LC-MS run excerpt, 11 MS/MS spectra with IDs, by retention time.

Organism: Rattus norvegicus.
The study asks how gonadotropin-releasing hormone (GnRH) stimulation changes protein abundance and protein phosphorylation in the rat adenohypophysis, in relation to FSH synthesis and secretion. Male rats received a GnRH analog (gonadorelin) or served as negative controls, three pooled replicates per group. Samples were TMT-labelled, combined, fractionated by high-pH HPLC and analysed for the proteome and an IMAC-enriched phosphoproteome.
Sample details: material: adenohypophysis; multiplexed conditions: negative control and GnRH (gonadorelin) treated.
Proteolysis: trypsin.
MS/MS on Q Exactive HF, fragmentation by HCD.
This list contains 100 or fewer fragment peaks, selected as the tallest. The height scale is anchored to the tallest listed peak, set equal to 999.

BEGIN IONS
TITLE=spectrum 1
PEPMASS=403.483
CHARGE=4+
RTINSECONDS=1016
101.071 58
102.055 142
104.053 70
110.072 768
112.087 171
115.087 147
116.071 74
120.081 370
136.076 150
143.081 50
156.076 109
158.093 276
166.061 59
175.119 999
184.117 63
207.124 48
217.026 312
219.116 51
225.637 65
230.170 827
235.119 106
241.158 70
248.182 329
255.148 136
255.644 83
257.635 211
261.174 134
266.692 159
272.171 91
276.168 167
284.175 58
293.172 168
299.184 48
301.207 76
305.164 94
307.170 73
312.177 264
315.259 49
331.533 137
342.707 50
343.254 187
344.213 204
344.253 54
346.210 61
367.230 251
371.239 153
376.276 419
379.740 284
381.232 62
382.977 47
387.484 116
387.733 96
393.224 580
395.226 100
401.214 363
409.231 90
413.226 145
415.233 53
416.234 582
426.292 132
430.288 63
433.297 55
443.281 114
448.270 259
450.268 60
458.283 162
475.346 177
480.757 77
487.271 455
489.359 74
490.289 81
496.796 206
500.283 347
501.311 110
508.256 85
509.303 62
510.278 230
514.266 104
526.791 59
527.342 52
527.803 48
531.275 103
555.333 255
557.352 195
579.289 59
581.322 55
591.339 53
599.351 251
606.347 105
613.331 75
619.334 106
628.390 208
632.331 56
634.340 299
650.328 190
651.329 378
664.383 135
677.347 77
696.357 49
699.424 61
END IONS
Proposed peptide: (+229.16)-LM(+15.99)EPHK(+229.16)PER, 99%
Intensity explained: 33%
Cleavages seen: 7 of 8
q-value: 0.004
From protein: Protein phosphatase 1F (Ppm1f, Q9WVR7)
Taxon: Rattus norvegicus
Interpreted peaks:
- Imm-E, 102.055
- Imm-M, 104.053
- Imm-H, 110.072
- Imm-R-NH3, 112.087
- y1-NH3, 158.093
- y1, 175.119
- tag ion, 230.170
- y5+++, 299.184
- a1, 315.259
- y6+++, 331.533
- b1, 343.254
- y4++, 379.740
- p-CH4SO++++, 387.484
- p-CH4SO++++ isotope, 387.733
- y3, 401.214
- b2-CH4SO, 426.292
- y5++, 448.270
- b2, 490.289
- y6++, 496.796
- b3-CH4SO, 555.333
- a3, 591.339
- b3, 619.334

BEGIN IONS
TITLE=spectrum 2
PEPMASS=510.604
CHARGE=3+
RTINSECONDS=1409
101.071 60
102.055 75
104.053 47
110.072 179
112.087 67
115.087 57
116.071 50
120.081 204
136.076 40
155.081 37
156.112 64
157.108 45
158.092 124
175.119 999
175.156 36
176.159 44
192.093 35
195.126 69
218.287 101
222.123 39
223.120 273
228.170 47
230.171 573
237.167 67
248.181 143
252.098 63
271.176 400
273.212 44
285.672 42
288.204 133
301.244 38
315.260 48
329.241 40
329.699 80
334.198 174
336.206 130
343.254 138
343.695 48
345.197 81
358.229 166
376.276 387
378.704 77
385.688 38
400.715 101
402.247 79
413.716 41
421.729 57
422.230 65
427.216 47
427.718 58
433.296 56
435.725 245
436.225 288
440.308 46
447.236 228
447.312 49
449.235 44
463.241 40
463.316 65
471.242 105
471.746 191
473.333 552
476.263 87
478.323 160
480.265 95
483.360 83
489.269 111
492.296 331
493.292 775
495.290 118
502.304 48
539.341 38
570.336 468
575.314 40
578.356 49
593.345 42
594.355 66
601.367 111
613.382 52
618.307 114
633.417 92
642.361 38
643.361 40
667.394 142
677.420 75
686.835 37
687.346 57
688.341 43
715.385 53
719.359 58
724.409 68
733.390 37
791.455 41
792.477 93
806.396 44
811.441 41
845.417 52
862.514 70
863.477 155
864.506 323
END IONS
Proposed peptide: (+229.16)-QMETSGPPAGGLR, 99%
Intensity explained: 33%
Cleavages seen: 10 of 12
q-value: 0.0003
From protein: Small VCP/p97-interacting protein (Svip, P0C0A9)
Taxon: Rattus norvegicus
Interpreted peaks:
- Imm-Q, 101.071
- Imm-E, 102.055
- Imm-M, 104.053
- Imm-R-NH3, 112.087
- y1-H2O, 157.108
- y1-NH3, 158.092
- y1, 175.119
- tag ion, 230.171
- y2-NH3, 271.176
- y6++, 285.672
- y2, 288.204
- y7++, 334.198
- b1, 358.229
- y4, 402.247
- b2, 489.269
- y6, 570.336
- b3, 618.307
- y7, 667.394
- b4, 719.359
- y8, 724.409
- b5, 806.396
- y9, 811.441

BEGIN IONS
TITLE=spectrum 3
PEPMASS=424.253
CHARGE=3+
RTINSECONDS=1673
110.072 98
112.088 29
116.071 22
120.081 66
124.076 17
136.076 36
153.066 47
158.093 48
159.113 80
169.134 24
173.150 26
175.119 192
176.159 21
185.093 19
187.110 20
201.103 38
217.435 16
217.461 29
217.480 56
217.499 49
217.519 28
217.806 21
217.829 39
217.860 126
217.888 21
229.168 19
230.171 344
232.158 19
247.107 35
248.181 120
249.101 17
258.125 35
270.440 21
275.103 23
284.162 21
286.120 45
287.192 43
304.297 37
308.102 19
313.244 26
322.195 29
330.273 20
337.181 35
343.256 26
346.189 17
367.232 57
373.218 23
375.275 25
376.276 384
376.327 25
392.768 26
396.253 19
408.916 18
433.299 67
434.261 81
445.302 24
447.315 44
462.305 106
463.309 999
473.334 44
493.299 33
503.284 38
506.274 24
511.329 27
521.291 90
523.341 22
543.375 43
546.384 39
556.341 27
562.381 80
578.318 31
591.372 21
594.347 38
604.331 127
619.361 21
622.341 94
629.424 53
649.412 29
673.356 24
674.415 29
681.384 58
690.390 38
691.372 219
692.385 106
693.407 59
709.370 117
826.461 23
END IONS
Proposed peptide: (+229.16)-GFSTSVSK(+229.16), 99%
Intensity explained: 49%
Cleavages seen: 7 of 7
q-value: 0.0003
Interpreted peaks:
- Imm-F, 120.081
- int. SV-CO, 159.113
- int. SV, 187.110
- tag ion, 230.171
- y2++, 232.158
- b1, 287.192
- y1, 376.276
- b2, 434.261
- y2-H2O, 445.302
- y2, 463.309
- a3, 493.299
- b3-H2O, 503.284
- b3, 521.291
- y3, 562.381
- a4, 594.347
- b4-H2O, 604.331
- b4, 622.341
- y4, 649.412
- b5, 709.370

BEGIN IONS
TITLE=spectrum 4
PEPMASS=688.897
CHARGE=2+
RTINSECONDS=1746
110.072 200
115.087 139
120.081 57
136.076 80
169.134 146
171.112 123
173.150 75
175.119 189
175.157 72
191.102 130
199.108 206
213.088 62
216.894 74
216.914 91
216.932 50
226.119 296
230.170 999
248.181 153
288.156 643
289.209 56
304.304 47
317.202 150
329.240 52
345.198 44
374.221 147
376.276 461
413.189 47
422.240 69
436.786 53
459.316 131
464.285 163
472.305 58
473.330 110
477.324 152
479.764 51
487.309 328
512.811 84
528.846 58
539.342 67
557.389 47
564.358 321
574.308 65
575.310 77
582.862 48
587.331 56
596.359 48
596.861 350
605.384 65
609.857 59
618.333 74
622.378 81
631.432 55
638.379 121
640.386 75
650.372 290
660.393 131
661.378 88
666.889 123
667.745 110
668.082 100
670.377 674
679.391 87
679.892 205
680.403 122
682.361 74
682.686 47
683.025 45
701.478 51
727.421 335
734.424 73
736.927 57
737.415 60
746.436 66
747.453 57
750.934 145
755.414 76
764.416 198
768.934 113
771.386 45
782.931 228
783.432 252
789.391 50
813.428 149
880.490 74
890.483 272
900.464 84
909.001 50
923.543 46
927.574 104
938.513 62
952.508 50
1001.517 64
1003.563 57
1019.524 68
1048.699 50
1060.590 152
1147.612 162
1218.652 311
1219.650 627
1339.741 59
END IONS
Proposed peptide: (+229.16)-SGLYYSTK(+229.16), 99%
Intensity explained: 32%
Cleavages seen: 7 of 7
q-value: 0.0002
Interpreted peaks:
- Imm-Y, 136.076
- tag ion, 230.170
- a1, 289.209
- b1, 317.202
- b2, 374.221
- y1, 376.276
- a3, 459.316
- y2, 477.324
- b3, 487.309
- y3, 564.358
- a4, 622.378
- b4, 650.372
- p-H2O++, 679.892
- y4, 727.421
- b5, 813.428
- y5, 890.483
- b6, 900.464
- b7, 1001.517
- y6, 1003.563
- y7, 1060.590

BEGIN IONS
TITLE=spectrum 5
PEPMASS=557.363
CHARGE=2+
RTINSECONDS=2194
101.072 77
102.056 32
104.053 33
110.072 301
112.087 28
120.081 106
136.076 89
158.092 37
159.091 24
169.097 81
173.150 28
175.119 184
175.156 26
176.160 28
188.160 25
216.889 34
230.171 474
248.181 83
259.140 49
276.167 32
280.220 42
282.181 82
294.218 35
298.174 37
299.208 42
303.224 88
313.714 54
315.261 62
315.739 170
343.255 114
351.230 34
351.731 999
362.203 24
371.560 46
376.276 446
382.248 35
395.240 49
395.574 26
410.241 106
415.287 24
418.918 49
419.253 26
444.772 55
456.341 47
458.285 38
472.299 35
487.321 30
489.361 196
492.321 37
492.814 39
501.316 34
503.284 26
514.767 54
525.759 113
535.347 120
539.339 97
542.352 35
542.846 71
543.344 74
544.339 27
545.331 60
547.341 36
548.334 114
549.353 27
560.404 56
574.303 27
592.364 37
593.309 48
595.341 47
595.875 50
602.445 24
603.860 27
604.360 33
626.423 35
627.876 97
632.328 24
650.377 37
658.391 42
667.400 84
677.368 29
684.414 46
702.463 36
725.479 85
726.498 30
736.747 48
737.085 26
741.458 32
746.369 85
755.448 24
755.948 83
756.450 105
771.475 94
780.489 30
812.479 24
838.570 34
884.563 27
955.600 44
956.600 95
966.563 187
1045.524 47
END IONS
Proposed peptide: (+229.16)-IITPAITR, 90%
Intensity explained: 17%
Cleavages seen: 5 of 7
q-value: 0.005
Interpreted peaks:
- Imm-R-NH3, 112.087
- y1-NH3, 158.092
- y1, 175.119
- tag ion, 230.171
- y2-NH3, 259.140
- y2, 276.167
- a1, 315.261
- b1, 343.255
- b2, 456.341
- y6, 658.391
- b5, 725.479
- y7, 771.475
- b6, 838.570

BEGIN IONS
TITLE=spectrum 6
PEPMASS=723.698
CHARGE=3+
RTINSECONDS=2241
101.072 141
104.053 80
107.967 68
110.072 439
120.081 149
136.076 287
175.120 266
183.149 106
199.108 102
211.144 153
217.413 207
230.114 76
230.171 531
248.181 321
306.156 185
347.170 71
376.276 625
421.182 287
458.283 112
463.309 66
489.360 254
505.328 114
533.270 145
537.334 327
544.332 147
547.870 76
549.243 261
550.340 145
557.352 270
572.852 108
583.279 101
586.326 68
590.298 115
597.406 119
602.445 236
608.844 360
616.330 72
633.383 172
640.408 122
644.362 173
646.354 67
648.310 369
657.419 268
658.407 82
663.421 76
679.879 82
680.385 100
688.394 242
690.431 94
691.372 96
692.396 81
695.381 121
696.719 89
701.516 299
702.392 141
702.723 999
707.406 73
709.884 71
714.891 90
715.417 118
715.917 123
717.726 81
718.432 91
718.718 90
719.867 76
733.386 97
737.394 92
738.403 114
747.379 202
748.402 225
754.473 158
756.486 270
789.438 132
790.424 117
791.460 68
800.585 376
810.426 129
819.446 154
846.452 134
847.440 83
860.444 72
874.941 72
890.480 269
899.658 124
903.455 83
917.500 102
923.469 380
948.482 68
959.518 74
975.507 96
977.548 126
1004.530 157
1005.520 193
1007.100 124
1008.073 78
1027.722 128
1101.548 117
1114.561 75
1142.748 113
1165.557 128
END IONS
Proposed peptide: (+229.16)-DIVMTQSPTSM(+15.99)SISVGDR, 90%
Intensity explained: 16%
Cleavages seen: 11 of 17
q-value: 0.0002
Interpreted peaks:
- Imm-Q, 101.072
- Imm-M, 104.053
- y1, 175.120
- tag ion, 230.171
- y3, 347.170
- b2, 458.283
- y5, 533.270
- b3, 557.352
- y11++, 583.279
- y6, 646.354
- b4, 688.394
- y7, 733.386
- b5, 789.438
- y9-CH4SO, 903.455
- b6, 917.500
- b7, 1004.530
- y11, 1165.557

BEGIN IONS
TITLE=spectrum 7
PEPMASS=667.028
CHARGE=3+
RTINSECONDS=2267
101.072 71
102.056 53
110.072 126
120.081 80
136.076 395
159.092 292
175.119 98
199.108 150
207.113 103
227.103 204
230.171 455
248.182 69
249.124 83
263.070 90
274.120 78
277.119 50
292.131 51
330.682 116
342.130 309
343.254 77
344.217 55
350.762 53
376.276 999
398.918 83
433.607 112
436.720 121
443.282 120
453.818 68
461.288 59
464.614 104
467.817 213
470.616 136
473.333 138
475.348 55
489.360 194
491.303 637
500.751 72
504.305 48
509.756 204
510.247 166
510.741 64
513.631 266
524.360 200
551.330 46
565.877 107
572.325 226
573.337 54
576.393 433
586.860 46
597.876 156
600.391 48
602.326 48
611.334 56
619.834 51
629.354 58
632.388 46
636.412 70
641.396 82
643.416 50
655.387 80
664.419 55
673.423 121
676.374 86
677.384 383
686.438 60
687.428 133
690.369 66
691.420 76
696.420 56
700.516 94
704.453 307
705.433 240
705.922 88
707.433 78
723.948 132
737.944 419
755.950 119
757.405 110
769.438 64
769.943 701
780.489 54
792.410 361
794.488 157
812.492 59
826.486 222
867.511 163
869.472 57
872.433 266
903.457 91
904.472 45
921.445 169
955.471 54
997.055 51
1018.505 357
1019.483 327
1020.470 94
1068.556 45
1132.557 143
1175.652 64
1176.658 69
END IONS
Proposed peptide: (+229.16)-NVEGQDM(+15.99)LYQSLK(+229.16), 99%
Intensity explained: 29%
Cleavages seen: 11 of 12
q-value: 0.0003
From protein: AP-2 complex subunit beta (Ap2b1, P62944)
Taxon: Rattus norvegicus
Interpreted peaks:
- Imm-Q, 101.072
- Imm-E, 102.056
- Imm-Y, 136.076
- tag ion, 230.171
- b1, 344.217
- y1, 376.276
- b2, 443.282
- y2, 489.360
- b3, 572.325
- y3, 576.393
- b4-H2O, 611.334
- b4, 629.354
- y4-H2O, 686.438
- y4-NH3, 687.428
- y4, 704.453
- b5, 757.405
- y5, 867.511
- b6, 872.433
- b7-CH4SO, 955.471
- b8-CH4SO, 1068.556
- b8, 1132.557

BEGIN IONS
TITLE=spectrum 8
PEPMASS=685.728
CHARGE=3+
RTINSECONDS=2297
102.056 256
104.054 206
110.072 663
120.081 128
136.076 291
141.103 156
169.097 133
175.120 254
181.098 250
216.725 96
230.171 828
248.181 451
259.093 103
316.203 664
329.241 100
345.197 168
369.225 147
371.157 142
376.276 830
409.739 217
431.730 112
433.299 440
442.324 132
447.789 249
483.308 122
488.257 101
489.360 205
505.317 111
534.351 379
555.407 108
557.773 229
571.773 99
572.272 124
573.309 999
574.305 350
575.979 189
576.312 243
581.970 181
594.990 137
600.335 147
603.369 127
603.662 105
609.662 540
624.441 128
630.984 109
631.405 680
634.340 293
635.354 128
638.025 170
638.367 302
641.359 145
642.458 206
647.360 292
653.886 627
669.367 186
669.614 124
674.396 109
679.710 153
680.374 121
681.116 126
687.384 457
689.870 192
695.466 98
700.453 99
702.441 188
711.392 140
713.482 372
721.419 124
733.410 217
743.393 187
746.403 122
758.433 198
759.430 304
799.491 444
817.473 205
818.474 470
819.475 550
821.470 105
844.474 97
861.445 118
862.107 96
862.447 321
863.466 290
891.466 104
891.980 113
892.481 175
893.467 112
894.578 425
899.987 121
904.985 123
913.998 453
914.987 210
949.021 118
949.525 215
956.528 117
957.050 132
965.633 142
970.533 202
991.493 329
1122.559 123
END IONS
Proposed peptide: (+229.16)-DFAAVEEVAPAK(+229.16)PPR, 90%
Intensity explained: 16%
Cleavages seen: 9 of 14
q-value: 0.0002
From protein: WD repeat-containing protein 44 (Wdr44, Q9R037)
Taxon: Rattus norvegicus
Interpreted peaks:
- Imm-E, 102.056
- Imm-F, 120.081
- y1, 175.120
- tag ion, 230.171
- b1, 345.197
- y3, 369.225
- y6++, 447.789
- y7++, 483.308
- b4, 634.340
- b5, 733.410
- b6, 862.447
- y6, 894.578
- b7, 991.493

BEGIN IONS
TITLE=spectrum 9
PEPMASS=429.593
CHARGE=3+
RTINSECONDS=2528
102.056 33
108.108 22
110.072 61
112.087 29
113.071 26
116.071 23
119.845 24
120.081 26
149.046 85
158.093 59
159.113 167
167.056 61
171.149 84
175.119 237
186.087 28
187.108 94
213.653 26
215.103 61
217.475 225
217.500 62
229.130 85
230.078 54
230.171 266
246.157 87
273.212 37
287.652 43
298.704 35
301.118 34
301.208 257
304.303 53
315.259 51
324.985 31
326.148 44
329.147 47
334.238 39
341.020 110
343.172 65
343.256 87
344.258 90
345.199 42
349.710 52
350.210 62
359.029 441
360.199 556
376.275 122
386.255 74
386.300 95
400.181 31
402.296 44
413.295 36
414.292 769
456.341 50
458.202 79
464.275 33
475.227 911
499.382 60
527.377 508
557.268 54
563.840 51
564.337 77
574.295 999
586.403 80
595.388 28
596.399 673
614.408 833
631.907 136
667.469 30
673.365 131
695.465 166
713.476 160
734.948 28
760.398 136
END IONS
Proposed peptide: (+229.16)-ALLSVVDNAR, 99%
Intensity explained: 74%
Cleavages seen: 9 of 9
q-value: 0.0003
From protein: 5'-3' exonuclease PLD3 (Pld3, Q5FVH2)
Taxon: Rattus norvegicus
Interpreted peaks:
- Imm-R-NH3, 112.087
- y1-NH3, 158.093
- int. SV-CO, 159.113
- y1, 175.119
- int. NA, 186.087
- int. SV, 187.108
- int. VD, 215.103
- y2-NH3, 229.130
- int. DN, 230.078
- tag ion, 230.171
- y2, 246.157
- a1, 273.212
- y5++, 287.652
- b1, 301.208
- int. VDN, 329.147
- y3-NH3, 343.172
- y3, 360.199
- a2, 386.300
- int. VDNA, 400.181
- b2, 414.292
- y4-NH3, 458.202
- y4, 475.227
- a3, 499.382
- b3, 527.377
- y5-NH3, 557.268
- y5, 574.295
- b4-H2O, 596.399
- b4, 614.408
- y6, 673.365
- b5-H2O, 695.465
- b5, 713.476
- y7, 760.398

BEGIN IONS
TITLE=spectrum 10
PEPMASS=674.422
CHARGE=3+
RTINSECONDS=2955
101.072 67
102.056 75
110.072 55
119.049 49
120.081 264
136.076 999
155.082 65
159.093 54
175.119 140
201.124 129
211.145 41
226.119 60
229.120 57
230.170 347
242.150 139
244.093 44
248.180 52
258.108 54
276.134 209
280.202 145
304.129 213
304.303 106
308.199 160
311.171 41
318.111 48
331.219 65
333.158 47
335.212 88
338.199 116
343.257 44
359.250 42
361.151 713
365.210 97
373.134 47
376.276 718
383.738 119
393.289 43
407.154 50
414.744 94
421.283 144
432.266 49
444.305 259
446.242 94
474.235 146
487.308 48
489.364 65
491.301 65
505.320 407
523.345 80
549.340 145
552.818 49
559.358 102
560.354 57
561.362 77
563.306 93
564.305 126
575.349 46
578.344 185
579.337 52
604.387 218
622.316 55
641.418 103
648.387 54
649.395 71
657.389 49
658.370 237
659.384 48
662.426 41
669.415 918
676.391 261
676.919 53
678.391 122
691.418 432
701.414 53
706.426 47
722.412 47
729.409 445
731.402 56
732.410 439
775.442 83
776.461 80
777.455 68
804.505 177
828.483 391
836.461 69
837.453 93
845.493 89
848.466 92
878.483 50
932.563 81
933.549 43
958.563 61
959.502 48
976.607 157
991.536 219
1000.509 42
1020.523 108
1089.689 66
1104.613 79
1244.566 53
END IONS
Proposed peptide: (+229.16)-TIPQPPILQLSVEK(+229.16), 99%
Intensity explained: 34%
Cleavages seen: 10 of 13
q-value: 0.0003
From protein: SEC24 homolog A, COPII coat complex component (Sec24a, D3ZZA8)
Taxon: Rattus norvegicus
Interpreted peaks:
- Imm-Q, 101.072
- Imm-E, 102.056
- tag ion, 230.170
- int. PPI, 308.199
- b1, 331.219
- y1-NH3, 359.250
- y1, 376.276
- int. PPIL, 421.283
- b2, 444.305
- y2-H2O, 487.308
- y2, 505.320
- b3-H2O, 523.345
- int. PPILQ, 549.340
- y3, 604.387
- a4, 641.418
- int. PPILQL, 662.426
- b4, 669.415
- y10++, 676.919
- y4, 691.418
- y5, 804.505
- y6, 932.563
- b7, 976.607
- b8, 1089.689

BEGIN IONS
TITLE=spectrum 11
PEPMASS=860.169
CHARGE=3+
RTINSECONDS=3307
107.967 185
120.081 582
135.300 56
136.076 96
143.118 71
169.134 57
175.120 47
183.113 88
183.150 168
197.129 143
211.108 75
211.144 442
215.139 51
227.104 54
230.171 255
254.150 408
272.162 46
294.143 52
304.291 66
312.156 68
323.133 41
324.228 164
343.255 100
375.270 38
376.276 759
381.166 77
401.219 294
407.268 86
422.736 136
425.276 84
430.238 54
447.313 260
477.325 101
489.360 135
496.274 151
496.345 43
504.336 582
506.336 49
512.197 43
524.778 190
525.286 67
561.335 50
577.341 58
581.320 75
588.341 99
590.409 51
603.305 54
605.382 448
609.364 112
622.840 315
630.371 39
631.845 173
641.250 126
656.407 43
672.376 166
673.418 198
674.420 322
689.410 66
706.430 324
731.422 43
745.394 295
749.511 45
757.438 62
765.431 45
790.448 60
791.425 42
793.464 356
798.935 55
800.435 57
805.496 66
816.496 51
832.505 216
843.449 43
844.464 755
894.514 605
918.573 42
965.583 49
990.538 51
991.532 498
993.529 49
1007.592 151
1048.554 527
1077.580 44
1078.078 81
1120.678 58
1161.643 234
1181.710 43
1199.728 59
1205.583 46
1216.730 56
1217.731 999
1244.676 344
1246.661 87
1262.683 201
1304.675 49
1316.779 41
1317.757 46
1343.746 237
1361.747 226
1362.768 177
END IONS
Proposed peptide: (+229.16)-LTGEDVFGITVPLITSTTGAK(+229.16), 99%
Intensity explained: 65%
Cleavages seen: 18 of 20
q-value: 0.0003
From protein: Tyrosine--tRNA ligase, mitochondrial (Yars2, Q5I0L3)
Taxon: Rattus norvegicus
Interpreted peaks:
- Imm-F, 120.081
- int. VP-CO, 169.134
- int. PL-CO, 183.150
- int. VP, 197.129
- int. PL, 211.144
- int. IT, 215.139
- tag ion, 230.171
- int. GIT-H2O, 254.150
- int. GIT, 272.162
- int. PLI, 324.228
- b1, 343.255
- y1, 376.276
- int. PLIT, 425.276
- y2, 447.313
- y3, 504.336
- y4, 605.382
- y10++, 609.364
- b4, 630.371
- y5-NH3, 689.410
- y5, 706.430
- b5, 745.394
- y6, 793.464
- b6, 844.464
- y7, 894.514
- b7, 991.532
- y8, 1007.592
- b8, 1048.554
- y9, 1120.678
- b9, 1161.643
- y10-H2O, 1199.728
- y10, 1217.731
- b10-H2O, 1244.676
- b10, 1262.683
- b11-H2O, 1343.746
- b11, 1361.747